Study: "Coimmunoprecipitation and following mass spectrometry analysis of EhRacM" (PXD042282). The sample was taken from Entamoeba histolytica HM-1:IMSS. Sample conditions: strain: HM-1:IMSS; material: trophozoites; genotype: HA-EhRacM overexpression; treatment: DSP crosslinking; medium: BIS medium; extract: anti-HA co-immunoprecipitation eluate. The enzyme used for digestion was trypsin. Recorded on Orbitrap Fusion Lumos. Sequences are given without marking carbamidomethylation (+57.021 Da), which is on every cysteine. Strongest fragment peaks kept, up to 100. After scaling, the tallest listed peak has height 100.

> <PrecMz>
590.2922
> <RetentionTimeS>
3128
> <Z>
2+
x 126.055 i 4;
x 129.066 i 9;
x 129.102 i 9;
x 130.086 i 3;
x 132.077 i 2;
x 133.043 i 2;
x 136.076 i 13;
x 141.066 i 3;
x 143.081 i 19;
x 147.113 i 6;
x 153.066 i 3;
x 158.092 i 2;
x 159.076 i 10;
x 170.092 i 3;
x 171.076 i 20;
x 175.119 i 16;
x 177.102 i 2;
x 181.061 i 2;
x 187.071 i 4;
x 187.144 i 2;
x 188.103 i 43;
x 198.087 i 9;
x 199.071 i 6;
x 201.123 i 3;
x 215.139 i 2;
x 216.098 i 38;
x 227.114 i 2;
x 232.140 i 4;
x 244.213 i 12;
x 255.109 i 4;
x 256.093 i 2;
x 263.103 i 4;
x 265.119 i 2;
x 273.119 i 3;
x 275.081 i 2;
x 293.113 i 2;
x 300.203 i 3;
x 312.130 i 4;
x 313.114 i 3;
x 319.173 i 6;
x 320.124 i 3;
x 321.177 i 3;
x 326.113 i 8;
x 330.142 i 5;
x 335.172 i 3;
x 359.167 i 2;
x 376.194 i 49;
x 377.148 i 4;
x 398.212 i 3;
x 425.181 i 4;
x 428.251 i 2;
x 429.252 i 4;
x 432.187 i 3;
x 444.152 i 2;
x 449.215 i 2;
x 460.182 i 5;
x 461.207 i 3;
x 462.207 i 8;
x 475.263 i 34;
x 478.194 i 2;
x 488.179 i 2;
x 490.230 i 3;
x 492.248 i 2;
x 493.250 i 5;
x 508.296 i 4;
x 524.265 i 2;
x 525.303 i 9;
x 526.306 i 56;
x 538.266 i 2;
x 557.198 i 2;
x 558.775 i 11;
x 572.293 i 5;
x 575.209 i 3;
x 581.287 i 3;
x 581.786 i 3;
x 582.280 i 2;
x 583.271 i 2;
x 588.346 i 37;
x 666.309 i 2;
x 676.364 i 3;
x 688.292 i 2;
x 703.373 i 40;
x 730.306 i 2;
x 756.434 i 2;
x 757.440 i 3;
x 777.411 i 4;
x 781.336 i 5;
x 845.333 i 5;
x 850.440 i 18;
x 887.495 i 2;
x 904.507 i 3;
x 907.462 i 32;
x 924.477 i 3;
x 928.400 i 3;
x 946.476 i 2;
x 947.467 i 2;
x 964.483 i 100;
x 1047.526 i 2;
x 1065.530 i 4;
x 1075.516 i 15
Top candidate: NTGGFDLVGSGR
P(correct): 99%
Other possibilities: -
PTMs: none; Molecular formula: C49H78N16O18; Error: +1.6 ppm; Intensity explained: 60%; Bonds covered: 11 of 11; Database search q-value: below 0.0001; Measured neutral mass: 1178.570 Da; Stretches of unproven order: none
Fragment assignments:
ion	m/z
y1+	175.119
y2+	232.140
y3+	319.173
y4+	376.194
y5+	475.263
y6+	588.346
y7+	703.373
y8+	850.440
y9+	907.462
y10+	964.483
y11+	1065.530
b2+	216.098
b3+	273.119
b4+	330.142
y1-NH3+	158.092
y4-NH3+	359.167
y10-H2O+	946.476
y11-H2O+	1047.526
y11-H2O++	524.265
b2-H2O+	198.087
b2-NH3+	199.071
b3-H2O+	255.109
b3-NH3+	256.093
b4-H2O+	312.130
b4-NH3+	313.114
b5-NH3+	460.182
b6-NH3+	575.209
b7-NH3+	688.292
a2+	188.103
parent-H2O++	581.287
int. TG-H2O	141.066
int. TG	159.076
int. FD	263.103
int. GFD	320.124
int. GGFD	377.148
parent-H2O++ M+1	581.786
Further peaks fit a co-eluting peptide: DAFDM(+15.99)FDSSK/2 at m/z 589.74, with y1+ 147.113, b2+ 187.071, y3+ 321.177, y5+ 583.271, y6+ 730.306, y7+ 845.333